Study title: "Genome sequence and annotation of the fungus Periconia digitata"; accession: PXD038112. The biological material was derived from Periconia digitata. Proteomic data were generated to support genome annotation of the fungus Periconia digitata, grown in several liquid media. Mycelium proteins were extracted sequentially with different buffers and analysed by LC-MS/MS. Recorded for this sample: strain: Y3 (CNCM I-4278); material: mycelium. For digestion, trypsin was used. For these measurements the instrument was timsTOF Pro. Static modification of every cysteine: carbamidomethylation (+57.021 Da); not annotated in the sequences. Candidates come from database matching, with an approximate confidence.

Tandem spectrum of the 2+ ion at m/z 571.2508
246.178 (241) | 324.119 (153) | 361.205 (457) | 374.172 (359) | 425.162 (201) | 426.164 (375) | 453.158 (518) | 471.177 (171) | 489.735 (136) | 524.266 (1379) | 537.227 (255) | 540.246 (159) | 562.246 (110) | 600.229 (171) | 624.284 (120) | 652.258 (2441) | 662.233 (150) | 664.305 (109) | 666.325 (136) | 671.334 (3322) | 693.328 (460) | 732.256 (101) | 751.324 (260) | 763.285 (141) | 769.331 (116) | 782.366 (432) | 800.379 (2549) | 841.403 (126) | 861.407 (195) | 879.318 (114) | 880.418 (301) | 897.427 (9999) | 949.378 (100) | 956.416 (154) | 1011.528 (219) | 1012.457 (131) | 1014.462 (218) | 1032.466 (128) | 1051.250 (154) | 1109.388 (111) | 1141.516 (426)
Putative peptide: EDPEFYDVK (prob. 99%)
PTMs: none
Elemental formula: C52H72N10O19
Theoretical neutral mass: 1140.4975 Da
Precursor mass error: -9.2 ppm
Bond coverage: 7 of 8
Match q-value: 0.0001
From protein: Carboxypeptidase (PDIGIT_LOCUS6610, A0A9W4UCM6)
Stretches of unproven order: V8-K9
Ion assignments:
246.178 (241) = y2 | 324.119 (153) = b3-H2O | 361.205 (457) = y3 | 374.172 (359) = none | 425.162 (201) = none | 426.164 (375) = FYD internal | 453.158 (518) = b4-H2O | 471.177 (171) = b4 | 489.735 (136) = none | 524.266 (1379) = y4 | 537.227 (255) = PEFY internal | 540.246 (159) = none | 562.246 (110) = precursor-H2O²⁺ | 600.229 (171) = b5-H2O | 624.284 (120) = none | 652.258 (2441) = PEFYD internal | 662.233 (150) = none | 664.305 (109) = none | 666.325 (136) = none | 671.334 (3322) = y5 | 693.328 (460) = none | 732.256 (101) = none | 751.324 (260) = PEFYDV internal | 763.285 (141) = b6-H2O | 769.331 (116) = none | 782.366 (432) = y6-H2O | 800.379 (2549) = y6 | 841.403 (126) = none | 861.407 (195) = none | 879.318 (114) = none | 880.418 (301) = none | 897.427 (9999) = y7 | 949.378 (100) = none | 956.416 (154) = none | 1011.528 (219) = none | 1012.457 (131) = y8 | 1014.462 (218) = none | 1032.466 (128) = none | 1051.250 (154) = none | 1109.388 (111) = none | 1141.516 (426) = none